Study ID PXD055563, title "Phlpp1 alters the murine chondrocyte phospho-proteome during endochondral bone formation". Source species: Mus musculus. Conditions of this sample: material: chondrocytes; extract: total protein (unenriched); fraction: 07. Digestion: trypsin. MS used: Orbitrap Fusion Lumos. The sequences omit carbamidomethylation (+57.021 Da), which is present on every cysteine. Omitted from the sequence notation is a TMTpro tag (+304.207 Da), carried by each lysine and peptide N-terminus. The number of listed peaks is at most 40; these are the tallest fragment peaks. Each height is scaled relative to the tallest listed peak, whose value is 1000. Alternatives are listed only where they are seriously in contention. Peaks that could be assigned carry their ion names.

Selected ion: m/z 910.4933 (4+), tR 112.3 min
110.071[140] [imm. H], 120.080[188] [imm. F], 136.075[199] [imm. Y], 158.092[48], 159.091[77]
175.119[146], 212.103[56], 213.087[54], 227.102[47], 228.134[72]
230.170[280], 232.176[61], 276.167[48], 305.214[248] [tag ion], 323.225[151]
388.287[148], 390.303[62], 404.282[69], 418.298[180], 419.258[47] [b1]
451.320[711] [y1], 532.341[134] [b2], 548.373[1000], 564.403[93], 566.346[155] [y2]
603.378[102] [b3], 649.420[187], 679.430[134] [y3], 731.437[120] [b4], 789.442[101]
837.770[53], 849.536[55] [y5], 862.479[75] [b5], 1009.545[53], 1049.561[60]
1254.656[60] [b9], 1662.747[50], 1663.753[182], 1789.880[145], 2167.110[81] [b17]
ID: NLAQMPSHAVMVRPDTNIFTVYGLLDK 90%
Modifications: only the fixed ones
Formula: C151[13C]14H266N38[15N]4O45S2
Species: Mus musculus
Precursor neutral mass: 3637.944 Da
Specificity: one end was not made by the enzyme